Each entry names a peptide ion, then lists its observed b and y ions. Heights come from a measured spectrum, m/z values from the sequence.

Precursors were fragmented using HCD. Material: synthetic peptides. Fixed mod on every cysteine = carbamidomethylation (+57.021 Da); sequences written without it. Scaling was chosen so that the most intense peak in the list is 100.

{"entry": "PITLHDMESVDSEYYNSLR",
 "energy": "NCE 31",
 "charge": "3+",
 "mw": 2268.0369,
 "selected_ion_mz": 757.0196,
 "mz": [175.119,211.144,288.203,312.192,326.674,339.184,375.235,469.226,489.278,512.742,562.276,562.335,619.790,652.341,663.306,677.362,727.827,731.328,808.402,815.405,854.362,922.891,937.445,944.447,979.433,1024.477,1029.957,1031.479,1123.545,1146.506,1238.572,1245.575,1332.607,1454.647,1461.649,1592.690],
 "intensity": [68,33,8,6,4,31,25,21,60,29,1,10,15,65,5,25,2,8,9,100,2,2,26,36,4,20,3,38,6,54,10,1,1,7,1,2],
 "label": ["y1","b2","y2","b3","y5++","b6++","y3","b8++","y4","b9++","b10++","b5","b11++","y5","b12++","b6","b13++","y12++","b7","y6","y14++","y15++","b8","y7","y16++","b9","y17++","y8","b10","y9","b11","y10","y11","b13","y12","y13"]}

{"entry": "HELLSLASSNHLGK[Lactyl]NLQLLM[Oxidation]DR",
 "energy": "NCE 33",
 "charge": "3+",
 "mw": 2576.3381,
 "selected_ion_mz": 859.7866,
 "mz": [175.119,267.109,290.146,380.193,382.719,437.181,493.277,550.265,580.309,595.302,651.844,663.349,680.354,693.393,763.411,764.430,780.412,791.408,820.433,837.434,893.976,904.492,907.465,942.983,958.005,999.525,1014.547,1018.535,1043.042,1052.537,1099.583,1156.126,1218.651,1220.647,1275.673,1388.757,1525.816],
 "intensity": [36,100,6,36,3,9,22,8,8,24,6,11,4,9,10,12,7,13,3,8,4,7,8,9,4,8,3,11,22,21,16,18,8,10,49,14,4],
 "label": ["y1","b2","y2","b3","b7++","y3","b4","y4","b5","b11++","b12++","y5","b13++","b6","y12++","b7","b14++","y6","y13++","b15++","b16++","y7","y15++","y16++","b17++","y17++","b18++","y8","y18++","b10","y19++","y20++","y9","y21++","y10","y11","y12"]}

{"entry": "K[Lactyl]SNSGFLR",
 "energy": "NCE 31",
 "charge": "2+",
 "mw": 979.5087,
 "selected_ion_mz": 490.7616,
 "mz": [175.119,288.155,288.203,290.166,402.198,435.271,489.230,492.293,579.325,693.320,693.368,780.400,806.404],
 "intensity": [31,23,10,1,4,4,4,35,28,1,100,60,1],
 "label": ["y1","b2","y2","y5++","b3","y3","b4","y4","y5","b6","y6","y7","b7"]}

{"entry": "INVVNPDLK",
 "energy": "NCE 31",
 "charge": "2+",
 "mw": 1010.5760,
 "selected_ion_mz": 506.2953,
 "mz": [147.113,228.134,260.197,327.203,392.732,472.277,586.320,637.367,685.388,784.456,898.499],
 "intensity": [100,83,46,18,1,45,34,1,44,28,36],
 "label": ["y1","b2","y2","b3","y7++","y4","y5","b6","y6","y7","y8"]}

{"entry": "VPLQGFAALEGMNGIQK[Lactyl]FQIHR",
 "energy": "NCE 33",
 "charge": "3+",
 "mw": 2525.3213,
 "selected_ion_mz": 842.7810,
 "mz": [175.119,197.128,310.213,312.178,350.698,425.262,438.271,450.756,495.293,514.785,553.320,599.838,642.361,656.860,700.389,713.398,722.380,750.891,784.435,815.412,871.954,897.519,900.505,907.473,913.977,942.991,1026.562,1028.564,1045.036,1083.583,1109.065,1141.648,1198.669,1214.624,1312.712,1328.667,1385.688,1443.753,1500.774,1626.831,1629.817,1742.901,1813.938],
 "intensity": [46,34,8,49,2,29,12,4,4,6,32,5,6,4,56,10,3,6,26,5,5,16,58,4,2,5,9,100,7,20,3,11,38,5,37,2,7,7,22,3,14,6,3],
 "label": ["y1","b2","b3","y2","y5++","y3","b4","y6++","b5","y7++","y4","y9++","b6","y10++","y5","b7","y11++","y12++","b8","y13++","y14++","b9","y6","y15++","b17++","y16++","b10","y7","y18++","b11","y19++","y8","y9","b12","y10","b13","b14","y11","y12","b16","y13","y14","y15"]}

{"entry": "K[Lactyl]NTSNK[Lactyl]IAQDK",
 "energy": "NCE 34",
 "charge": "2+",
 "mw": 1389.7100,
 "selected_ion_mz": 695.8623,
 "mz": [147.113,262.140,315.166,390.198,409.206,416.214,461.235,503.246,574.320,617.289,774.436,817.405,888.479,930.489,975.511,1076.558,1129.585,1190.601],
 "intensity": [21,35,70,24,3,23,100,15,34,14,18,11,25,9,43,73,17,36],
 "label": ["y1","y2","b2","y3","b6++","b3","y4","b4","y5","b5","y6","b6","y7","b7","y8","y9","b9","y10"]}

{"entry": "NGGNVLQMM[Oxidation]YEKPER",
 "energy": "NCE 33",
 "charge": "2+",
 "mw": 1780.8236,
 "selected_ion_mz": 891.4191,
 "mz": [172.072,175.119,229.093,343.136,401.214,442.204,529.309,555.289,821.415,968.451,1099.491,1227.550,1340.634],
 "intensity": [10,100,12,30,31,23,22,8,9,12,19,23,15],
 "label": ["b2","y1","b3","b4","y3","b5","y4","b6","y6","y7","y8","y9","y10"]}

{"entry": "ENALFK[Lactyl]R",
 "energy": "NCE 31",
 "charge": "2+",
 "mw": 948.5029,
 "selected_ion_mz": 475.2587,
 "mz": [175.119,244.093,315.130,318.197,353.716,375.235,410.737,428.214,522.303,575.282,635.388,706.425,820.468],
 "intensity": [24,16,9,5,1,28,1,1,100,1,37,32,3],
 "label": ["y1","b2","b3","y4++","y5++","y2","y6++","b4","y3","b5","y4","y5","y6"]}

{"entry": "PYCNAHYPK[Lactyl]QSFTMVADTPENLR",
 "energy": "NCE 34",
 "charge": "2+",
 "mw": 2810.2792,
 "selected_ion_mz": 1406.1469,
 "mz": [175.119,288.203,402.246,628.341,729.389,844.416,915.453,1014.521,1145.562,1246.610,1393.678,1480.710,1905.938],
 "intensity": [13,6,13,36,100,9,22,10,7,6,6,20,79],
 "label": ["y1","y2","y3","y5","y6","y7","y8","y9","y10","y11","y12","y13","y16"]}

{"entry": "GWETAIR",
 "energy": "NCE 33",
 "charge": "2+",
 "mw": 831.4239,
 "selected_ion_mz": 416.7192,
 "mz": [175.119,244.108,288.203,359.240,460.288,589.330],
 "intensity": [22,7,100,2,10,18],
 "label": ["y1","b2","y2","y3","y4","y5"]}

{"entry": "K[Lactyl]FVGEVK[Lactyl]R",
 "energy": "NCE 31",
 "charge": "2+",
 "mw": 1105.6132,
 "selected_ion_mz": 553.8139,
 "mz": [175.119,302.177,330.687,348.192,380.222,447.260,453.756,466.758,474.303,603.346,633.324,660.367,759.436,906.504,932.509],
 "intensity": [64,7,2,40,1,22,1,3,8,6,2,84,100,26,2],
 "label": ["y1","y4++","y5++","b2","y6++","b3","y7++","b7++","y3","y4","b5","y5","y6","y7","b7"]}